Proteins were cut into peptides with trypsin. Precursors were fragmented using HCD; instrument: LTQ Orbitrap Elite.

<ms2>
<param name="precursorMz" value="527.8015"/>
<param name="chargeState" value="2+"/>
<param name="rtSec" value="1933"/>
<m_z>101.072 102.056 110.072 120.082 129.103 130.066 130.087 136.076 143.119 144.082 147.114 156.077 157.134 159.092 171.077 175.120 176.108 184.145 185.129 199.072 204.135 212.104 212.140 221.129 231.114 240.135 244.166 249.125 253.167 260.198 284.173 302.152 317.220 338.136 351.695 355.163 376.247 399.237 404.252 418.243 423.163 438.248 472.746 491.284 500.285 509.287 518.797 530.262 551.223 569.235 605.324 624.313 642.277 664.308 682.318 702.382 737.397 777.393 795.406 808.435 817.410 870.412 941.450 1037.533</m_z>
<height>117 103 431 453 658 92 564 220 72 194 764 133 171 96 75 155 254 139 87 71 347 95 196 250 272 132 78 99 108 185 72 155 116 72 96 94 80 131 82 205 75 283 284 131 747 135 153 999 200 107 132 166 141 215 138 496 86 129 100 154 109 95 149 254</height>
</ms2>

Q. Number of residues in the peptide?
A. The peptide is 9 residues long.

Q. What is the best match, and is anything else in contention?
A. ESSHQLLLK
Probability correct: 99%
Competing matches: n/a

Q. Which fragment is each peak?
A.
101.072,imm Q
102.056,a1+
110.072,imm H
129.103,y1-H2O+
130.087,y1-NH3+
147.114,y1+
199.072,b2-H2O+
260.198,y2+
376.247,y6++
423.163,b4-H2O+
518.797,precursor-H2O++
551.223,b5-H2O+
569.235,b5+
664.308,b6-H2O+
682.318,b6+
777.393,b7-H2O+
795.406,b7+